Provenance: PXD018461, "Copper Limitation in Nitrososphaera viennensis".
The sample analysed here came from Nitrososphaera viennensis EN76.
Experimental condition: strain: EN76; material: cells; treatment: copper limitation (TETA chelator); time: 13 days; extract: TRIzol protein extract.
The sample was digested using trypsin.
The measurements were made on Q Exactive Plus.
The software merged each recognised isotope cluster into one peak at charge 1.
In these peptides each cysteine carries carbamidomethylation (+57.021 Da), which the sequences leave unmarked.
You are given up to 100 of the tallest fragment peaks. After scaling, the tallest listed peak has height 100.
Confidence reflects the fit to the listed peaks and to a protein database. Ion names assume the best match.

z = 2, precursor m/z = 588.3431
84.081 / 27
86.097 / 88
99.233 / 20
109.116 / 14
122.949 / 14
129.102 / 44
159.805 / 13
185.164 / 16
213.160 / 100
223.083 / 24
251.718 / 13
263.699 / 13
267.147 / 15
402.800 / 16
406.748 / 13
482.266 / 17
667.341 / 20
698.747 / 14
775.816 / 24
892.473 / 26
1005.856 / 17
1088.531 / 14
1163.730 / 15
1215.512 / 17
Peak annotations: [(667.341, "y5"), (892.473, "y7 +PK"), (482.266, "y8(2+) +A"), (213.160, "b2 +LV"), (185.164, "a2"), (84.081, "immonium K-17"), (86.097, "immonium L/I")]
Best candidate: LVAPKLEYSR
Probability: 90%
Mods: none
Theoretical neutral mass: 1174.6710 Da
Mass error: +0.5 ppm
Neutral mass: 1174.672 Da